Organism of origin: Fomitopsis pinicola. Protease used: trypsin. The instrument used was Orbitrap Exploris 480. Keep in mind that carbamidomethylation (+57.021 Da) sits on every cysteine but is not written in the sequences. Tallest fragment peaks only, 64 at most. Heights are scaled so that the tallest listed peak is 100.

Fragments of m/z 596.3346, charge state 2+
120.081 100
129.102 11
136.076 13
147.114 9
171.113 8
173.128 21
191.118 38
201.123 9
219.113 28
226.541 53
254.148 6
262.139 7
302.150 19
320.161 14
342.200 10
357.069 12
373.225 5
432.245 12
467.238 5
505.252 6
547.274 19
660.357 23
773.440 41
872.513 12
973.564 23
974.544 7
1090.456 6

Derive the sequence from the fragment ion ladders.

Precursor m/z 596.3346 at 2+ works out to 1190.655 Da neutral mass.

y ladder as read from the C-terminus, with water plus a proton (19.018) as the base:
y1 147.114: +128.096 = K
y2 262.139: +115.025 = D
y4 432.245: +170.106 = possibly A + V, or G + L/I
y5 547.274: +115.029 = D
y6 660.357: +113.083 = L/I
y7 773.440: +113.083 = L/I
y8 872.513: +99.073 = V
y9 973.564: +101.051 = T
From the final y ion to the full peptide (MH+): 218.10 = possibly A + F

b series, N-terminal end first, starting from the mass of a proton (1.007):
b2 219.113: +218.106 = possibly A + F
b3 320.161: +101.048 = T

Sequence with mass gaps: [gap 218.106]TVLLD[gap 170.106]DK. Read L as L or I.

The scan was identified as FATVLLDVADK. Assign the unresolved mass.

The gap of 218.106 is FA, calculated 218.106.
The gap of 170.106 is VA, calculated 170.106.
The peptide's calculated mass is 1190.655 Da.

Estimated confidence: firm, 99%
Labelled peaks: 147.114 y1, 262.139 y2, 432.245 y4, 547.274 y5, 660.357 y6, 773.440 y7, 872.513 y8, 973.564 y9, 219.113 b2, 320.161 b3, 129.102 y1-H2O, 302.150 b3-H2O, 191.118 a2, 171.113 int. VA, 173.128 int. TV-CO, 201.123 int. TV, 342.200 int. LLD, 120.081 imm F